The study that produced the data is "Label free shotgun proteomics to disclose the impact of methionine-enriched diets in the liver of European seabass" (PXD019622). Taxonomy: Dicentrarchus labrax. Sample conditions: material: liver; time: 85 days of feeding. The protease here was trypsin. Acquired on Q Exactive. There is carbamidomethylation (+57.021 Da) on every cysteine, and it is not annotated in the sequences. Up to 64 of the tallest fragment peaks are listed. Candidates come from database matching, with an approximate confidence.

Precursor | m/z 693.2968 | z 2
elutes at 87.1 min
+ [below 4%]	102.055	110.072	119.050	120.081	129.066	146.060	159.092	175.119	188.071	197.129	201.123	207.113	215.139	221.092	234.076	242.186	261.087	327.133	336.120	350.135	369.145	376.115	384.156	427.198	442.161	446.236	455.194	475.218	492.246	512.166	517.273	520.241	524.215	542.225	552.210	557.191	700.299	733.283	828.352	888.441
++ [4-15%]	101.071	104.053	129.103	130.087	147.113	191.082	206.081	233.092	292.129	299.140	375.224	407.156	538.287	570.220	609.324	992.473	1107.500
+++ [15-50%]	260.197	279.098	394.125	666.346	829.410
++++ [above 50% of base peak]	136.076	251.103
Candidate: DYDYYGAYDIK
Confidence: 0.99
Modified residues: none | Chemical formula: C65H84N12O22 | Monoisotopic mass: 1384.5823 Da | Precursor mass error: -2.4 ppm | Backbone bonds with an ion: 9 of 10 | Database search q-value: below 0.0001 | Source protein: Sarcosine dehydrogenase, mitochondrial (sardh, A0A8C4NZ72) | Precursor neutral mass: 1384.579 Da | Residues whose order the peaks leave open: D1-Y2
Fragment annotation: int(GA-CO) = 101.07; int(GA) = 129.07; y1-H2O = 129.10; y1-NH3 = 130.09; imm(Y) = 136.08; y1 = 147.11; int(YG) = 221.09; y2-H2O = 242.19; a2 = 251.10; y2 = 260.20; b2-H2O = 261.09; b2 = 279.10; int(YGA) = 292.13; int(YY-CO) = 299.14; int(YY) = 327.13; int(AYD) = 350.14; y3 = 375.22; b3-H2O = 376.12; int(YYG) = 384.16; b3 = 394.13; int(GAYD) = 407.16; int(YDY) = 442.16; int(YYGA) = 455.19; y4 = 538.29; b4 = 557.19; y5 = 609.32; y6 = 666.35; y7 = 829.41; y8 = 992.47; y9 = 1107.50